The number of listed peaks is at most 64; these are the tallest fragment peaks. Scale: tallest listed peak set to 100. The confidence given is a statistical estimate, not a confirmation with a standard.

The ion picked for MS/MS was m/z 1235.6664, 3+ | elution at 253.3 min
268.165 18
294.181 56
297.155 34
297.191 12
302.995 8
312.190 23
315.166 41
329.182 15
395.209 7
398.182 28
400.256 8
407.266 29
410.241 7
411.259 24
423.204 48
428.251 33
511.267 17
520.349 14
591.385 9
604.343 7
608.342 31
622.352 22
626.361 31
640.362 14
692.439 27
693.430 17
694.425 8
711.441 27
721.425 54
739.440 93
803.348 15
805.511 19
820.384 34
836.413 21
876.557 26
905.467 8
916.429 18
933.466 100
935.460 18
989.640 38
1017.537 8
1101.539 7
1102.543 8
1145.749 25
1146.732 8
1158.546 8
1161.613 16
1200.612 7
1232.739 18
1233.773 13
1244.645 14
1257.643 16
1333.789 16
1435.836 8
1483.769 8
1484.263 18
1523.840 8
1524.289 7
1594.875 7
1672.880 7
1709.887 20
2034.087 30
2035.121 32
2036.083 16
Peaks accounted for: 294.181: y2 +FK, 407.266: y3 +L, 520.349: y4 +L, 591.385: y5 +A, 692.439: y6 +T, 805.511: y7 +L, 876.557: y8 +A, 989.640: y9 +L, 1145.749: y11 +GV, 1232.739: y12 +S, 1333.789: y13 +T, 1594.875: y15 +C[Carbamidomethyl]T, 1709.887: y16 +D, 2034.087: y20, 1017.537: y20(2+), 1483.769: y28(2+), 315.166: b3 +VSQ, 428.251: b4 +L, 626.361: b6 +PT, 739.440: b7 +L, 1161.613: b11, 297.155: b3-H2O, 410.241: b4-H2O, 608.342: b6-H2O, 721.425: b7-H2O, 400.256: a4, 711.441: a7, 312.190: int(LPT), 329.182: int(SQL), 398.182: int(PWN), 423.204: int(PPPM), 511.267: int(PWNL), 1484.263: y28(2+) isotope
Peptide: VSQLPTLPPPMPWNLPAGVDC[Carbamidomethyl]TTSGVLALTALLFK
ID confidence: 0.99
Close rivals: n/a
Chemical formula: C171H274N40O47S2
Monoisotopic mass: 3703.9721 Da
Precursor error: +1.4 ppm
Intensity explained: 63%
Cleavages seen: 19 of 34
Protein match: Splicing factor, arginine/serine-rich 19 (SCAF1, Q9H7N4)
Protein positions: 1078-1112
Observed mass: 3703.977 Da
Residues whose order the peaks leave open: V1-Q3, P5-T6, P8-M11, P12-L15, P16-V19, C21-T22, G25-V26, F34-K35

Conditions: Derived from Homo sapiens. Sample details: material: cell line; strain: OVCAR5. The enzyme used for digestion was trypsin. These are HCD spectra.